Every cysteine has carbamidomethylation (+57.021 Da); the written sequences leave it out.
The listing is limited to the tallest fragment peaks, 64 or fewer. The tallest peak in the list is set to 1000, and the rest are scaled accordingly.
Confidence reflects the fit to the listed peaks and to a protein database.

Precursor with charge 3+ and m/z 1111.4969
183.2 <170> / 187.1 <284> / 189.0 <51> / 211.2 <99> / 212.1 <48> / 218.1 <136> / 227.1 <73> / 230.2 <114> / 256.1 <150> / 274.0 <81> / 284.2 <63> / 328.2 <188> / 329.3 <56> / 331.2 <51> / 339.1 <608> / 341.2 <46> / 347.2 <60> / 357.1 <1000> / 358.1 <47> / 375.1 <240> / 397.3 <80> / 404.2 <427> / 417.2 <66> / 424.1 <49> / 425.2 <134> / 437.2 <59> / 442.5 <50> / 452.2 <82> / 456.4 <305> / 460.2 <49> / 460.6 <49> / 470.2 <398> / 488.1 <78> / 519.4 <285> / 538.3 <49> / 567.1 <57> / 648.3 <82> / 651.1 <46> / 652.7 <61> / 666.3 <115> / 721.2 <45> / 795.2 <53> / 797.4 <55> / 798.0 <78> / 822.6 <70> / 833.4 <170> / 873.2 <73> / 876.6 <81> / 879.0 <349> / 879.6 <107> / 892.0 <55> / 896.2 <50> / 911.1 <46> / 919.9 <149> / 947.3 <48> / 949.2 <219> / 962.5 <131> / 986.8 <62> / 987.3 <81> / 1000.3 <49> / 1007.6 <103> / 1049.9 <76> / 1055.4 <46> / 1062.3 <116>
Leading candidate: DASTIPIPETKPEDVKDECNMENAEN[+0.9840]GEAK
Estimated probability: 90%
Mods: deamidation on N26 | Formula: C136H218N36O57S2 | Monoisotopic mass: 3331.4708 Da | Cleavages seen: 13 of 29 | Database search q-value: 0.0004 | From protein: High mobility group nucleosome-binding domain-containing protein 5 (Hmgn5, Q9JL35) | Protein's organism: Mus musculus | Observed mass: 3331.469 Da | Stretches of unproven order: D1-A2, P6-I7, P8-D14, V15-M21, N23-A24, A29-K30
Labelled peaks:
183.2 <170> (n/a) / 187.1 <284> (b2) / 189.0 <51> (n/a) / 211.2 <99> (n/a) / 212.1 <48> (n/a) / 218.1 <136> (y2) / 227.1 <73> (n/a) / 230.2 <114> (n/a) / 256.1 <150> (b3-H2O) / 274.0 <81> (b3) / 284.2 <63> (n/a) / 328.2 <188> (n/a) / 329.3 <56> (n/a) / 331.2 <51> (n/a) / 339.1 <608> (n/a) / 341.2 <46> (n/a) / 347.2 <60> (y3) / 357.1 <1000> (b4-H2O) / 358.1 <47> (b4-H2O+i) / 375.1 <240> (b4) / 397.3 <80> (n/a) / 404.2 <427> (y4) / 417.2 <66> (y8^2) / 424.1 <49> (n/a) / 425.2 <134> (n/a) / 437.2 <59> (n/a) / 442.5 <50> (n/a) / 452.2 <82> (n/a) / 456.4 <305> (n/a) / 460.2 <49> (n/a) / 460.6 <49> (n/a) / 470.2 <398> (b5-H2O) / 488.1 <78> (b5) / 519.4 <285> (y5) / 538.3 <49> (n/a) / 567.1 <57> (n/a) / 648.3 <82> (y6) / 651.1 <46> (n/a) / 652.7 <61> (n/a) / 666.3 <115> (n/a) / 721.2 <45> (n/a) / 795.2 <53> (n/a) / 797.4 <55> (n/a) / 798.0 <78> (n/a) / 822.6 <70> (n/a) / 833.4 <170> (y8) / 873.2 <73> (n/a) / 876.6 <81> (n/a) / 879.0 <349> (y23^3) / 879.6 <107> (n/a) / 892.0 <55> (n/a) / 896.2 <50> (n/a) / 911.1 <46> (n/a) / 919.9 <149> (y16^2) / 947.3 <48> (n/a) / 949.2 <219> (y25^3) / 962.5 <131> (y9) / 986.8 <62> (n/a) / 987.3 <81> (n/a) / 1000.3 <49> (n/a) / 1007.6 <103> (n/a) / 1049.9 <76> (n/a) / 1055.4 <46> (n/a) / 1062.3 <116> (n/a)

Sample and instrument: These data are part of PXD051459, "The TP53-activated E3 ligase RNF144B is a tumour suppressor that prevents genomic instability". The sample originates from Mus musculus. The protein sample was treated with trypsin for digestion. Measured on Orbitrap Eclipse (HCD). Low-resolution MS/MS; allow 0.5 m/z on fragment masses.